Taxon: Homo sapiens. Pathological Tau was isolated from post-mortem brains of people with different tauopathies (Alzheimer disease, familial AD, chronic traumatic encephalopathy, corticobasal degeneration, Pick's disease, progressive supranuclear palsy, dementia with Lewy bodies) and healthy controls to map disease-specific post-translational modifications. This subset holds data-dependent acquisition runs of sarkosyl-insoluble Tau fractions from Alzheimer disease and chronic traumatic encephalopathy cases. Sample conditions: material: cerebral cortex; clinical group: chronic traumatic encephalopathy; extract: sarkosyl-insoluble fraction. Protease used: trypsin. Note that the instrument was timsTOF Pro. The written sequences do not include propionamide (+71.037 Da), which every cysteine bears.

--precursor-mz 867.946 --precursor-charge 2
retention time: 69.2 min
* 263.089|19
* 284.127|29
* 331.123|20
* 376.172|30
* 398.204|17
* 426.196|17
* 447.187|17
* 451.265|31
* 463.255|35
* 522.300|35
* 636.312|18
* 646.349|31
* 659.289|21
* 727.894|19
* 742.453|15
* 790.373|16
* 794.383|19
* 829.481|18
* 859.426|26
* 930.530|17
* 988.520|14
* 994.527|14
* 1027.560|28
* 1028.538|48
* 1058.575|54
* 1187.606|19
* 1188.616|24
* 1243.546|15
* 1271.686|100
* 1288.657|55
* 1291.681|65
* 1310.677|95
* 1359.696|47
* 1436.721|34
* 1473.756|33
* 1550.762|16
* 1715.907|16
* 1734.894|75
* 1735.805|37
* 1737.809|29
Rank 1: MMLATEETSPDLVGIK, 90%
Intensity explained: 26% | Backbone bonds with an ion: 5 of 15 | Protein match: Dystonin (DST, Q03001) | Location: 5237-5252 | Species: Homo sapiens | Observed mass: 1733.877 Da | Order taken from the database: E7-K16
Peak identities: 1288.657 (y12), 1058.575 (y10), 1359.696 (y13), 376.172 (b3), 859.426 (p-NH3++), 1188.616 (y11 M+1), 659.289 (b6-H2O), 1187.606 (y11), 263.089 (b2), 727.894 (y14-H2O++), 636.312 (y12-NH3++)